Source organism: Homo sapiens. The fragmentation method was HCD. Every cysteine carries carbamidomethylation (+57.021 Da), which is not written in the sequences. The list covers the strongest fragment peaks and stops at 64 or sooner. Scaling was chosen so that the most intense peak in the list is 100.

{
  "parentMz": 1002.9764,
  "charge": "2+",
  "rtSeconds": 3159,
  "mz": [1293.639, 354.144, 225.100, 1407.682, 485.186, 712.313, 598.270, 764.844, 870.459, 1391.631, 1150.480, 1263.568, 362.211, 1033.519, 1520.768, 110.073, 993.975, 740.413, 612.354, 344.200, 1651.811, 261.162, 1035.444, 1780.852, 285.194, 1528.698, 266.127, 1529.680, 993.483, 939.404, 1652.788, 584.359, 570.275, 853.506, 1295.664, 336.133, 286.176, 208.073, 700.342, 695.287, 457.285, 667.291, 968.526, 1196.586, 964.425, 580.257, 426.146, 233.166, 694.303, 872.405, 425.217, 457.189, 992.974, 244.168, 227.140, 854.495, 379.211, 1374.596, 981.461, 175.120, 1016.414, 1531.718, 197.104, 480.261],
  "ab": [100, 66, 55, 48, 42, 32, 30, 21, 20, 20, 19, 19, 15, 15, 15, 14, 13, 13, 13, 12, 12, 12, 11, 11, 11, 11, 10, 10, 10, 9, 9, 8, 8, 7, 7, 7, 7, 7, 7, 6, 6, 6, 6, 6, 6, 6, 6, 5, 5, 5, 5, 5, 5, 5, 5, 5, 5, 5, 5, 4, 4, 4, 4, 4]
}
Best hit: SHEMLNPYYGLFQYSR
Estimated confidence: almost certain, 99%
Mods: none
Molecular formula: C92H129N23O26S
Precursor error: +9.1 ppm
Intensity explained: 63%
Cleavages seen: 12 of 15
Protein match: E3 ubiquitin-protein ligase SMURF2 (SMURF2, Q9HAU4)
Protein positions: 446-461
Organism: Homo sapiens
Observed mass: 2003.938 Da
Residues the ladder does not order: S1-H2, G10-L11, F12-Q13
Fragment assignments:
175.12  y1
425.22  y3
700.34  y5
870.46  y7
1033.52  y8
1196.59  y9
1293.64  y10
1407.68  y11
1520.77  y12
1651.81  y13
1780.85  y14
225.10  b2
354.14  b3
485.19  b4
598.27  b5
712.31  b6
872.41  b14 2+
336.13  b3-H2O
580.26  b5-H2O
694.30  b6-H2O
695.29  b6-NH3
197.10  a2
457.19  a4
570.28  a5
993.98  parent-H2O 2+
233.17  internal LF-CO
261.16  internal LF
110.07  immonium H